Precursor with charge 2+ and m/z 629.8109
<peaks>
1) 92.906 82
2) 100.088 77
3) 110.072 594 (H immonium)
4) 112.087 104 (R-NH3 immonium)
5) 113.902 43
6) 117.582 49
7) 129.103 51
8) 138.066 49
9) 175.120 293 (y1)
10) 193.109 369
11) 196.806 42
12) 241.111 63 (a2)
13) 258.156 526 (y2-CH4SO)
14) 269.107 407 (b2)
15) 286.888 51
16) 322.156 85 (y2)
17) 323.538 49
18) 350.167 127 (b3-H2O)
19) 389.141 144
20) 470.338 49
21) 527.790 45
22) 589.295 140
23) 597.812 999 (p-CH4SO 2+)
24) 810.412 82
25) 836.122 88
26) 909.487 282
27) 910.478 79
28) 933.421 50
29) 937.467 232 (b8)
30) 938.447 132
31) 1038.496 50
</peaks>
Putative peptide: HMVGNRIEM[+15.9949]R
Match confidence: probable
Chemical formula: C50H87N19O15S2; Mass error: +0.2 ppm; Bond coverage: 3 of 9; Protein: Alginate export domain-containing protein (NITMOv2_4425, A0A0K2GIM6); Location: 344-353; Taxon: Nitrospira moscoviensis; Observed mass: 1257.607 Da

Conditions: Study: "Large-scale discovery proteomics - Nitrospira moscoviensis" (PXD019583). Derived from Nitrospira moscoviensis. Sample conditions: strain: M-1; genome: NZ_CP011801.1; material: cells; medium: NOB mineral salts medium with nitrite; setting: membrane bioreactor, steady state; extract: membrane protein fraction (DDM solubilised). Peptides were produced with trypsin as the protease. These spectra were measured on Q Exactive.